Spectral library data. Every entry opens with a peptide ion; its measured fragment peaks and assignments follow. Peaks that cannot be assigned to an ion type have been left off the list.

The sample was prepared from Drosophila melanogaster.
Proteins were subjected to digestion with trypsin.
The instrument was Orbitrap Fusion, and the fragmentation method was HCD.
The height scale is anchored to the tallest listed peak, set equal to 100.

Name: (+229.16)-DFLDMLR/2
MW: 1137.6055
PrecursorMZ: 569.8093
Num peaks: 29
120.081 4 Imm-F
157.108 1 y1-H2O+
158.092 8 y1-NH3+
175.119 40 y1+
217.136 5 internal-ML-CO
230.170 13 cleaved tag
245.131 2 internal-ML
247.074 2 internal-DM
271.176 9 y2-NH3+
288.202 3 y2+
345.196 18 b1+
360.158 2 internal-LDM
376.186 4 internal-FLD
402.216 4 y3-NH3+
419.242 49 y3+
464.269 5 a2+
492.264 14 b2+
517.243 3 y4-NH3+
534.269 5 y4+
560.803 2 p-H2O++
577.353 3 a3+
605.348 11 b3+
647.353 4 y5+
720.375 100 b4+
794.421 28 y6+
823.421 4 a5+
851.415 25 b5+
936.504 2 a6+
964.507 3 b6+
Confidence in the match: secure, 99%

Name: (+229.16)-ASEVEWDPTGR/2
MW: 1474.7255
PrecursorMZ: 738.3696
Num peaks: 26
158.092 3 y1-NH3+
159.091 2 Imm-W
175.119 11 y1+
199.107 3 internal-PT
230.170 39 cleaved tag
232.140 3 y2+
273.212 7 a1+
301.206 9 b1+
316.161 3 y3-NH3+
388.238 5 b2+
412.229 5 y4-H2O+
413.213 10 y4-NH3+
430.240 100 y4+
489.286 5 a3+
517.281 18 b3+
588.354 4 a4+
616.349 13 b4+
717.397 4 a5+
731.345 4 y6+
745.391 20 b5+
903.475 2 a6+
931.471 4 b6+
959.456 3 y8+
1028.488 2 b7-H2O+
1046.496 40 b7+
1175.530 4 y10+
Confidence in the match: secure, 99%